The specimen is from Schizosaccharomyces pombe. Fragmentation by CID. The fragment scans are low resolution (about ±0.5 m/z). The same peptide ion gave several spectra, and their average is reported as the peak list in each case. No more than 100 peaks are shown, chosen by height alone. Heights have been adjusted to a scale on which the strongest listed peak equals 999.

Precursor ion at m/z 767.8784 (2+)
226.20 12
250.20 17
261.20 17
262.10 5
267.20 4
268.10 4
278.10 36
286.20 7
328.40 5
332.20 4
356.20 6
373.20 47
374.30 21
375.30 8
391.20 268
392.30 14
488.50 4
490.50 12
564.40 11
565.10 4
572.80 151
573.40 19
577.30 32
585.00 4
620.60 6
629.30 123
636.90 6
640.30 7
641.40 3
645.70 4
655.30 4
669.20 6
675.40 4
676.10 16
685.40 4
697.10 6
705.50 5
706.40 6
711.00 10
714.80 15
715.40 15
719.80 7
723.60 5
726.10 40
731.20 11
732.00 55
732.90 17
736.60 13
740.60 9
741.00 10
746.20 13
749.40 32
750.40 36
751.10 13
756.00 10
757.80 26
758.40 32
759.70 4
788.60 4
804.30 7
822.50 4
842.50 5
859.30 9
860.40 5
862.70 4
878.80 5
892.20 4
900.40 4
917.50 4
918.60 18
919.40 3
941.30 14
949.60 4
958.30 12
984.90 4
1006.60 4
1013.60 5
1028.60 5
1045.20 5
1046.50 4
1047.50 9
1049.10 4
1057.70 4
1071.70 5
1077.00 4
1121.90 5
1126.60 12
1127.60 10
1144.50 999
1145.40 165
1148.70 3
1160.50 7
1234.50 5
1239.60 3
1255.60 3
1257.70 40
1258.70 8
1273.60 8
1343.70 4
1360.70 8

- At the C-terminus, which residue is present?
  R, that is, arginine.

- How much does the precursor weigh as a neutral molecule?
  From (m/z − 1.00728) × 2 we get 1533.742 Da.

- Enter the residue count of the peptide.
  Peptide length = 13 residues.

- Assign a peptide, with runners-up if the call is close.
  NYIPENQVSDLSR (prob. 99%)

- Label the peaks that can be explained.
  278.10	b2
373.20	b3-H2O
391.20	b3
392.30	b3 13C
572.80	y10++
577.30	y5
629.30	y11++
1144.50	y10
1145.40	y10 13C
1257.70	y11
1258.70	y11 13C

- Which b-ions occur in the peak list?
  b2 and b3.

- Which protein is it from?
  Endoplasmic reticulum transmembrane helix translocase (cta4, O14072), residues 655 to 667.

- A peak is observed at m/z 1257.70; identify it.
  Ion y11 is the peak at m/z 1257.70: the last 11 residues (IPENQVSDLSR), charge 1+.

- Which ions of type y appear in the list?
  y5, y10 and y11.